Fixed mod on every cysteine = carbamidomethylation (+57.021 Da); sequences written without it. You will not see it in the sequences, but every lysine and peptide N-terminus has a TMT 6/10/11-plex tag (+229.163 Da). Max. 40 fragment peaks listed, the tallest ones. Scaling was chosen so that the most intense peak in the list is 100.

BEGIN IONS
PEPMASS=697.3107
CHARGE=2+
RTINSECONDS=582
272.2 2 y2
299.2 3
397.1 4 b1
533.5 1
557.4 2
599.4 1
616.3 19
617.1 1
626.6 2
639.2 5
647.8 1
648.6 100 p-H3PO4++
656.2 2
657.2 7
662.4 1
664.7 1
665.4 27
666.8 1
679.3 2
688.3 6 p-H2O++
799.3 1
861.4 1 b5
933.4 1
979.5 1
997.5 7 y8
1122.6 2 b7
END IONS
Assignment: S[+79.9663]PTHEM[+15.9949]NPR
P(correct): 0.99
PTMs: phosphorylation on S1 and oxidation on M6
Calculated monoisotopic mass: 1392.6060 Da
Intensity explained: 60%
Bond coverage: 3 of 8
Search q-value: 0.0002
Protein: Opalin (Opalin, Q7M750)
Taxon: Mus musculus

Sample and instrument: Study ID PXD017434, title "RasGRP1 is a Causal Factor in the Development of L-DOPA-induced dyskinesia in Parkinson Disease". The sample derives from Mus musculus. The study asks how striatal RasGRP1 contributes to L-DOPA-induced dyskinesia in a 6-hydroxydopamine lesioned mouse model of Parkinson disease. Striatum from wild type and RasGRP1 knockout mice treated with L-DOPA was analysed by TMT-labelled phosphoproteomics, with both genotypes multiplexed in each plex. Sample details: material: striatum; treatment: L-DOPA; extract: phosphopeptide enrichment (Fe-NTA). Proteins were cut into peptides with trypsin. The peptide ions were fragmented by CID; the mass spectrometer was Orbitrap Fusion. MS2 resolution: low (0.5 m/z tolerance).